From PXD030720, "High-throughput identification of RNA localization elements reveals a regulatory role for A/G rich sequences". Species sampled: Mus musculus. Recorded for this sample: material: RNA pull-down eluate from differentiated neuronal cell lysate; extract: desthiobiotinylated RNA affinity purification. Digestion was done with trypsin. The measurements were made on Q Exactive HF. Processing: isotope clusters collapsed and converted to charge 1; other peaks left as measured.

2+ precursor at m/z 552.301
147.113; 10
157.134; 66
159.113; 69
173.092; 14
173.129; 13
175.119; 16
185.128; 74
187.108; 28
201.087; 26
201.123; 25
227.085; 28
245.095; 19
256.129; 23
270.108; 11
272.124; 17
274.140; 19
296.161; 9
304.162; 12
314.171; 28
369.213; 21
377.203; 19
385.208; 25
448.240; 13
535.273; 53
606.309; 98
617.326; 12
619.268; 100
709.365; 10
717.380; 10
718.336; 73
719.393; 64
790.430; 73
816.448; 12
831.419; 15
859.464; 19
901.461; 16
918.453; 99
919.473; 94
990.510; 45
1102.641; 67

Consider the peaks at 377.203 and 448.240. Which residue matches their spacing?
The two peaks differ by 71.037; this matches alanine (A), residue mass 71.037.

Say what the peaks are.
[(147.113, "y1 +K"), (377.203, "y3 +TE"), (448.240, "y4 +A"), (535.273, "y5 +S"), (606.309, "y6 +A"), (719.393, "y7 +L"), (790.430, "y8 +A"), (919.473, "y9 +E"), (990.510, "y10 +A"), (185.128, "b2 +LA"), (314.171, "b3 +E"), (385.208, "b4 +A"), (901.461, "y9-H2O"), (296.161, "b3-H2O"), (157.134, "a2"), (173.092, "int AT"), (201.087, "int AE"), (272.124, "int AEA")]

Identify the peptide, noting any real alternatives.
LAEALASATEK, 99%

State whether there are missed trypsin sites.
Missed cleavages: none.

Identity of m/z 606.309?
You are looking at y6 at m/z 606.309, which corresponds to the last 6 residues (ASATEK), charge 1+.